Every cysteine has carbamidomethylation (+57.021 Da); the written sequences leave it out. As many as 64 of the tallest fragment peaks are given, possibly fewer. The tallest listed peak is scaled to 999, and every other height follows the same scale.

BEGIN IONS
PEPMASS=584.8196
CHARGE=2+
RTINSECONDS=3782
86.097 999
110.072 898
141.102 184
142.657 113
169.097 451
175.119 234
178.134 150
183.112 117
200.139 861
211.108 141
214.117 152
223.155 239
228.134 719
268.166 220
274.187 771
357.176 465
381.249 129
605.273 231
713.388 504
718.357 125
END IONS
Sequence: NLEVPINDVR
Confidence: 0.99
Close rivals: none found
Matched intensity: 61% | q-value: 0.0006 | Order not fixed by the main ion series: N1-L2, P5-D8
Peak annotations:
mz,ion
175.119,y1 +R
274.187,y2 +V
713.388,y6
228.134,b2 +NL
357.176,b3 +E
211.108,b2-NH3
200.139,a2
86.097,immonium L/I

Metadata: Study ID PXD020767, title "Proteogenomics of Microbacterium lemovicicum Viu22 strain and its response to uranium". The origin of the sample is Microbacterium sp. LEw-1055. Conditions of this sample: strain: Viu22. The protease used was trypsin. Recorded on Q Exactive HF.